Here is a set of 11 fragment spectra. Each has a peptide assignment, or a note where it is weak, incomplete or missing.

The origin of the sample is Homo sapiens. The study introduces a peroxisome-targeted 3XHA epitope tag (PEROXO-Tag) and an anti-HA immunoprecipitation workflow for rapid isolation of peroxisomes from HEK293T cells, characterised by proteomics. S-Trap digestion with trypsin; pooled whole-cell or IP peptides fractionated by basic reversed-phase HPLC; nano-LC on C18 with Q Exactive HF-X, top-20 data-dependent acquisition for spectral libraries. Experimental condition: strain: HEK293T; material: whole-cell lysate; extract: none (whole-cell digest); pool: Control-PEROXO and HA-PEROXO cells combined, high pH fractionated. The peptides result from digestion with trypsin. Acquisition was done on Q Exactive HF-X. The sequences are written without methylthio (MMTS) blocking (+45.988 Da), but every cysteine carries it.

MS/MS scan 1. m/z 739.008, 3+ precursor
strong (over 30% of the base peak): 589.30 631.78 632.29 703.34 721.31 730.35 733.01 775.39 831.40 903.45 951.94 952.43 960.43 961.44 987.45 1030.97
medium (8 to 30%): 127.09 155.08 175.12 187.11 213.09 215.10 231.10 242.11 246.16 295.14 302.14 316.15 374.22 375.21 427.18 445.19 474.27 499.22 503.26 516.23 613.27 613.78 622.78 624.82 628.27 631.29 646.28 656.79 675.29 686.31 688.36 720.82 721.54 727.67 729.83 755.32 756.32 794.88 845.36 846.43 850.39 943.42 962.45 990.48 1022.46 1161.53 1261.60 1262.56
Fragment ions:
mz,ion
175.12,y(1)+
246.16,y(2)+
474.27,y(4)+
589.30,y(5)+
688.36,y(6)+
775.39,y(7)+
846.43,y(8)+
903.45,y(9)+
990.48,y(10)+
730.35,y(14)++
794.88,y(15)++
951.94,y(18)++
987.45,y(19)++
1030.97,y(20)++
155.08,b(2)+
242.11,b(3)+
499.22,b(6)+
756.32,b(8)+
613.27,b(12)++
656.79,b(13)++
720.82,b(15)++
850.39,y(16)-NH3++
943.42,y(18)-NH3++
1022.46,y(20)-NH3++
295.14,b(4)-H2O+
755.32,b(16)-H2O++
127.09,a(2)+
733.01,prec-H2O+++
187.11,internal SV
213.09,internal PD
215.10,internal VD
302.14,internal SVD
613.78,b(12)++ isotope
Top candidate: GPSAGEQEPDKESGASVDEVAR
Certainty: 99%

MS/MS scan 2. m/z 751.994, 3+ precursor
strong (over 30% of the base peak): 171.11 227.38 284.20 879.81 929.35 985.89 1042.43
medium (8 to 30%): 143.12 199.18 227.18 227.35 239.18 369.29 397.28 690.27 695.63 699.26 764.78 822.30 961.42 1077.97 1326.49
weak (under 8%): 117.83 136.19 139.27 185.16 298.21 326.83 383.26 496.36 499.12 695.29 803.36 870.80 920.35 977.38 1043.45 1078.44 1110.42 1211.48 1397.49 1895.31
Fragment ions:
mz,ion
690.27,y(6)+
803.36,y(7)+
961.42,y(9)+
1110.42,y(10)+
1211.48,y(11)+
1326.49,y(12)+
699.26,y(13)++
764.78,y(14)++
822.30,y(15)++
879.81,y(16)++
929.35,y(17)++
985.89,y(18)++
1042.43,y(19)++
695.29,y(19)+++
1077.97,y(20)++
171.11,b(2)+
284.20,b(3)+
397.28,b(4)+
496.36,b(5)+
870.80,y(16)-H2O++
920.35,y(17)-H2O++
977.38,y(18)-NH3++
143.12,a(2)+
369.29,a(4)+
199.18,internal IL-CO
227.18,internal IL
298.21,internal AIL
695.63,y(19)+++ isotope
Top candidate: VAILVDDMADTCGTICHAADK
Certainty: 99%

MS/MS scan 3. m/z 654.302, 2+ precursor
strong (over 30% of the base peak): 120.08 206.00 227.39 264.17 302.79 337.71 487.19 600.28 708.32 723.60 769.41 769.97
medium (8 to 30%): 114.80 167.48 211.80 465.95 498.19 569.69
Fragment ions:
mz,ion
498.19,y(4)+
708.32,y(6)+
487.19,b(5)+
600.28,b(6)+
120.08,imm F
Top candidate: [Gln->pyro-Glu]-QGFGNLPICMAK
Certainty: 90%

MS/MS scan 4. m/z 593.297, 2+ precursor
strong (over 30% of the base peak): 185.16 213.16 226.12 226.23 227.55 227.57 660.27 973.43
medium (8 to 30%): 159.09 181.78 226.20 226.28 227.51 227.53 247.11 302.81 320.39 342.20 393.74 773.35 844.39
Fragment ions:
mz,ion
660.27,y(6)+
773.35,y(7)+
844.39,y(8)+
973.43,y(9)+
213.16,b(2)+
342.20,b(3)+
185.16,a(2)+
Top candidate: LVEALCAAGHR
Certainty: 90%

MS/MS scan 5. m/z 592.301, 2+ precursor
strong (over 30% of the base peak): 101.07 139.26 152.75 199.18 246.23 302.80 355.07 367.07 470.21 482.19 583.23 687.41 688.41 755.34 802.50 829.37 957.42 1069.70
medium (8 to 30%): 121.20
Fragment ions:
mz,ion
482.19,y(4)+
583.23,y(5)+
829.37,y(7)+
957.42,y(8)+
470.21,y(8)-H2O++
199.18,a(2)+
101.07,imm Q
Top candidate: LLQFVTGTCR
Certainty: 90%

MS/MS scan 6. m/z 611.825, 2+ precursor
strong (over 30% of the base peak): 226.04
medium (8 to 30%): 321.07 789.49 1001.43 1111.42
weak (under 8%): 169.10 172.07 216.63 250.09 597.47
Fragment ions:
mz,ion
789.49,y(7)+
172.07,b(2)+
321.07,b(3)+
Top candidate: GNCLPPLPLPR
Certainty: 90%

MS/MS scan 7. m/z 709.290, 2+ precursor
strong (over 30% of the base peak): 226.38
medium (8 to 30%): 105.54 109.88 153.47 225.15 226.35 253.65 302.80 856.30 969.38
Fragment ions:
mz,ion
856.30,y(7)+
969.38,y(8)+
Top candidate: DSVFLSCSEDNR
Certainty: 60%

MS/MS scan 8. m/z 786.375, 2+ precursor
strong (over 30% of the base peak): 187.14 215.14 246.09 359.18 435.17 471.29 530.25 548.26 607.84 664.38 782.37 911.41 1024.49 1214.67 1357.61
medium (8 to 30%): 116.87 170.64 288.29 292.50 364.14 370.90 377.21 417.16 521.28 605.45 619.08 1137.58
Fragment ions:
mz,ion
377.21,y(3)+
782.37,y(6)+
911.41,y(7)+
1024.49,y(8)+
1137.58,y(9)+
1357.61,y(11)+
215.14,b(2)+
364.14,b(3)+
435.17,b(4)+
548.26,b(5)+
417.16,b(4)-H2O+
530.25,b(5)-H2O+
187.14,a(2)+
Top candidate: TICAILENYQTEK
Certainty: 99%

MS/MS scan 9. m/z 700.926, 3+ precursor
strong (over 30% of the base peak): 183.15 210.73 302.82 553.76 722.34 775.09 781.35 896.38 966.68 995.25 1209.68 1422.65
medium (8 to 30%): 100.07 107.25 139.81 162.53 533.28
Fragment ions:
mz,ion
533.28,y(5)+
781.35,y(7)+
896.38,y(8)+
553.76,y(10)++
995.25,b(9)+
Top candidate: HTGCCGDNDPIDVCEIGSK
Certainty: 60%

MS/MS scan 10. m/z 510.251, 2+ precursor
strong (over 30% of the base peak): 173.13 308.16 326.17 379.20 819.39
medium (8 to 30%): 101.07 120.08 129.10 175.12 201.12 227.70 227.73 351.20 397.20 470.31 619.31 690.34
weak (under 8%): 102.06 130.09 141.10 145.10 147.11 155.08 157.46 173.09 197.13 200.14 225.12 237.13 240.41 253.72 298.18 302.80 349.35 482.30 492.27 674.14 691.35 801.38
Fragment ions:
mz,ion
175.12,y(1)+
470.31,y(4)+
619.31,y(5)+
690.34,y(6)+
819.39,y(7)+
201.12,b(2)+
801.38,y(7)-H2O+
173.13,a(2)+
102.06,imm E
Top candidate: TVEACPVVR
Certainty: 90%

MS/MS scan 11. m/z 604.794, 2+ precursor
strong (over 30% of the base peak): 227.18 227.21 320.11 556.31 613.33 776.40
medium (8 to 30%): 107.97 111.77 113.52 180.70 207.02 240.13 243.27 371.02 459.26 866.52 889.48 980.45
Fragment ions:
mz,ion
459.26,y(5)+
556.31,y(6)+
613.33,y(7)+
776.40,y(8)+
889.48,y(9)+
207.02,b(2)+
320.11,b(3)+
227.18,internal LL
Top candidate: GCLLYGPPGTGK
Certainty: 99%